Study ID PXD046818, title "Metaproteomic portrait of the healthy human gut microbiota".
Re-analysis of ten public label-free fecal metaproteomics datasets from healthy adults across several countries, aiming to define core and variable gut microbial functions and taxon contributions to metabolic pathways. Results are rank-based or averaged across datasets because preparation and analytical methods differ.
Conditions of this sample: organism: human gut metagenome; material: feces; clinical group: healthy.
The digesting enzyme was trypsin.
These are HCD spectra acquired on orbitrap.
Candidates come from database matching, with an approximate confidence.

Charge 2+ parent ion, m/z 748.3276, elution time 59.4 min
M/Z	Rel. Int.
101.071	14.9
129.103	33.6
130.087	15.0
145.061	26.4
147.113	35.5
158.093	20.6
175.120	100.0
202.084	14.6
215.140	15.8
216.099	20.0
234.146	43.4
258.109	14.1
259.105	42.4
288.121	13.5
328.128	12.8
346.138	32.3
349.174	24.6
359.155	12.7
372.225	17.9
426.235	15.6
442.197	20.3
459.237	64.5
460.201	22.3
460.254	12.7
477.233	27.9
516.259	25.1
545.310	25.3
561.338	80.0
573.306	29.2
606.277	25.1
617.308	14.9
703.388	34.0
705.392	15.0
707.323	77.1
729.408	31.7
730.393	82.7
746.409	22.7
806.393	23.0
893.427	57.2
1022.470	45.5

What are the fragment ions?
101.071 (immonium Q) | 129.103 (y1-H2O) | 130.087 (y1-NH3) | 145.061 (b2) | 147.113 (y1) | 202.084 (internal NS) | 216.099 (internal SQ) | 234.146 (y2) | 258.109 (internal QE) | 259.105 (b3) | 328.128 (b4-H2O) | 346.138 (b4) | 349.174 (y3) | 359.155 (internal TEQ) | 460.201 (y4-NH3) | 477.233 (y4) | 606.277 (y5) | 707.323 (y6) | 806.393 (y7) | 893.427 (y8) | 1022.470 (y9)

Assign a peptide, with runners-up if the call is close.
1. SGNSQESVTEQDSK [0.99]

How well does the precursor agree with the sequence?
Using the theoretical m/z of 748.3290, one obtains an error of -1.8 ppm.

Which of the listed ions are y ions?
y1, y2, y3, y4, y5, y6, y7, y8 and y9.

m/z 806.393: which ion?
m/z 806.393, ion y7, the last 7 residues (VTEQDSK), charge 1+.